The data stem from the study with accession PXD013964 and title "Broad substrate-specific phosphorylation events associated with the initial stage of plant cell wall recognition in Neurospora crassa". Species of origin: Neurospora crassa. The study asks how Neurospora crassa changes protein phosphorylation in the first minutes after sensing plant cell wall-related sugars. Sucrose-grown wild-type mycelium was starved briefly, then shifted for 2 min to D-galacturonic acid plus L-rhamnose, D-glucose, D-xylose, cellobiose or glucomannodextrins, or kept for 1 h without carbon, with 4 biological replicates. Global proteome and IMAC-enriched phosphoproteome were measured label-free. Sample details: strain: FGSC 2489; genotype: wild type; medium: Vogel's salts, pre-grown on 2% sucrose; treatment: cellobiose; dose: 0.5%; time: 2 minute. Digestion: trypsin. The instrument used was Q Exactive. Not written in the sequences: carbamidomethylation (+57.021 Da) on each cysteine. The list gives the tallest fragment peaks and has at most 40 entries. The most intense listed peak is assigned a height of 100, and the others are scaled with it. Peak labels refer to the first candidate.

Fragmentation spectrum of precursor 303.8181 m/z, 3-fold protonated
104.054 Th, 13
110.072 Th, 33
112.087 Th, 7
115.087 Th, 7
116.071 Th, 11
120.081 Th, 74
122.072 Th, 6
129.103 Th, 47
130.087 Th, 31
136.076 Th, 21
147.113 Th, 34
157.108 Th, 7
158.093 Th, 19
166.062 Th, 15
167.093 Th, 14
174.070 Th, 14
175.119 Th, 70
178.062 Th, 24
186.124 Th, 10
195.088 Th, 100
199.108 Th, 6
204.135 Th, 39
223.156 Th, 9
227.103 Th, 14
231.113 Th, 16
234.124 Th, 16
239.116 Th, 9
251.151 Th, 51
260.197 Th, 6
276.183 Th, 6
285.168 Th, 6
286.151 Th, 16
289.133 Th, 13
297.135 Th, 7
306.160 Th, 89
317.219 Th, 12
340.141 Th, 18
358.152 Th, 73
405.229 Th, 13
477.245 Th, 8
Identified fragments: 175.119 = y1, 306.160 = y2, 405.229 = y3, 195.088 = b2, 358.152 = b3, 157.108 = y1-H2O, 158.093 = y1-NH3, 289.133 = y2-NH3, 340.141 = b3-H2O, 167.093 = a2, 104.054 = Imm-M, 110.072 = Imm-H, 112.087 = Imm-R-NH3, 120.081 = Imm-F, 136.076 = Imm-Y
Leading candidate: GHYFVMR (confidence 0.99)
Modified residues: none
Chemical formula: C42H60N12O9S
Bond coverage: 5 of 6
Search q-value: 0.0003
Protein match: Small ribosomal subunit protein bS6m (mrp17, Q7SB95)
Location: 60-66
Neutral mass: 908.432 Da
Stretches of unproven order: G1-H2